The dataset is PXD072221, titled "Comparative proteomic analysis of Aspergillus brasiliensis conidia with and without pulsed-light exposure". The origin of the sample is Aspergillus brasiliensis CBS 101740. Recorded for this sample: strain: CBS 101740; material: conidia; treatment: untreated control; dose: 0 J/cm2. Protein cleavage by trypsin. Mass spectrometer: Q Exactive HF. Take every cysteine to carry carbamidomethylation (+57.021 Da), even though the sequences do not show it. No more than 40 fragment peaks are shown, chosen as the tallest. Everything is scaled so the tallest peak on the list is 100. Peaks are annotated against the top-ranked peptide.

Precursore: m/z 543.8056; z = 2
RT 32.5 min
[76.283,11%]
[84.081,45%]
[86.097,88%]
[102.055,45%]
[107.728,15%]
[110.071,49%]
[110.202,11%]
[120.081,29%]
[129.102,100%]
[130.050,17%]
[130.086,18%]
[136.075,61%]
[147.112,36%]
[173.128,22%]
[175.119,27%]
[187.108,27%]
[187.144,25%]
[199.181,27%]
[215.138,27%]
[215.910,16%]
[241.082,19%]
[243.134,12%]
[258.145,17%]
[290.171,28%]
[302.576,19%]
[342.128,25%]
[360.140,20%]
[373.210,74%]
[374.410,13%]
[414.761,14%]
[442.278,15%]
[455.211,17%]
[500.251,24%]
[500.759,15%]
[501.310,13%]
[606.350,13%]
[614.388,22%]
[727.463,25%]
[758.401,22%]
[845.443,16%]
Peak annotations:
147.112  y_1 +K
373.210  y_3 +PE
501.310  y_4 +K
614.388  y_5 +L
727.463  y_6 +L
414.761  y_7²⁺ +T
130.050  b_1 +(ac)-S
360.140  b_3 +ET
129.102  y_1-H2O
130.086  y_1-NH3
258.145  y_2-H2O
241.082  b_2-H2O
342.128  b_3-H2O
455.211  b_4-H2O
102.055  a_1
187.144  TL-CO internal
215.138  TL internal
84.081  imm(K-NH3)
86.097  imm(L/I)
Possible sequences: {"(ac)-SETLLKPEK": "99%"}
PTMs: acetylation on the N-terminus
Monoisotopic mass: 1085.5968 Da
Mass error: -0.2 ppm
Matched intensity: 58%
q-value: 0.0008
Protein match: PCI domain-containing protein (ASPBRDRAFT_114670, A0A1L9V2S8)
Position in protein: 2-10
Species: Aspergillus brasiliensis
Order not shown by the fragments: P7-E8